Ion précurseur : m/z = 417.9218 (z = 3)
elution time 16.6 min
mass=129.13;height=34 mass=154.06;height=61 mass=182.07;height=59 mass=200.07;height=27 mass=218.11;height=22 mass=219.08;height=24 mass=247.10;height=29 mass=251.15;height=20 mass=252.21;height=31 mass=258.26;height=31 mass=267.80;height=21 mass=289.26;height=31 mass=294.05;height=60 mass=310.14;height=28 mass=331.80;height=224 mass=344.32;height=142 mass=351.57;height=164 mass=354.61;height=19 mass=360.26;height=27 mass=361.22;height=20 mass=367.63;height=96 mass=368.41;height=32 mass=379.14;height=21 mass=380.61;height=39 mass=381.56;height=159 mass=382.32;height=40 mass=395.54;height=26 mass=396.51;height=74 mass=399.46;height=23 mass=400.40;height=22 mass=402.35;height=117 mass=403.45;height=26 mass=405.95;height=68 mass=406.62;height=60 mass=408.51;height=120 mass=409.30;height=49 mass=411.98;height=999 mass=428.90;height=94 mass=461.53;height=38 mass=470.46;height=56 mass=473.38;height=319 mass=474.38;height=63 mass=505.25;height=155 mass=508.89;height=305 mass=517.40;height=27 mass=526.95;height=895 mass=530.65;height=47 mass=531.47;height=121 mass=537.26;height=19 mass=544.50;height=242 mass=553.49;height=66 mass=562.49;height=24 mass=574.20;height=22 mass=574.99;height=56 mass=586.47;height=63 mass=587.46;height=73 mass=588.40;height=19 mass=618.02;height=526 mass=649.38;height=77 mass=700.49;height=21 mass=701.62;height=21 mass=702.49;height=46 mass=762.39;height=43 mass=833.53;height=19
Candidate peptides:
#1 QAPVRNLALAAK | 99%
PTMs: none; Molecular formula: C55H98N18O15; Monoisotopic mass: 1250.7459 Da; Mass error: -1.9 ppm; Cleavages seen: 9 of 11; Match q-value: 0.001; Source protein: Large ribosomal subunit protein uL10 (rplJ, P42923); Position in protein: 144-155; Organism: Bacillus subtilis; Neutral mass: 1250.744 Da; Cleavage: one end was not made by the enzyme
Assignments: 200.07 -> b2+ | 218.11 -> y2+ | 289.26 -> y3+ | 381.56 -> b7-H2O++ | 402.35 -> y4+ | 403.45 -> y4+ isotope | 411.98 -> prec-H2O+++ | 428.90 -> y8++ | 473.38 -> y5+ | 474.38 -> y5+ isotope | 508.89 -> b10-H2O++ | 526.95 -> y10++ | 544.50 -> b11-H2O++ | 562.49 -> y11++ | 586.47 -> y6+ | 700.49 -> y7+

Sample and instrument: Organism of origin: Bacillus subtilis subsp. subtilis str. 168. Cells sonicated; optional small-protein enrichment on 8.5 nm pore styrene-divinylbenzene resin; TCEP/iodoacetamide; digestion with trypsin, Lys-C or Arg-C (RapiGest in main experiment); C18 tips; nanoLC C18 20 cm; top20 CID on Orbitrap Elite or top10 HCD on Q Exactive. Conditions of this sample: strain: 168 trp+; material: cells (intracellular proteins); extract: Lys-C digest; method: LTQ Orbitrap Elite, CID. The proteins were cleaved with trypsin. Fragmentation method: CID. Fragment masses are of low resolution, good to about 0.5 m/z.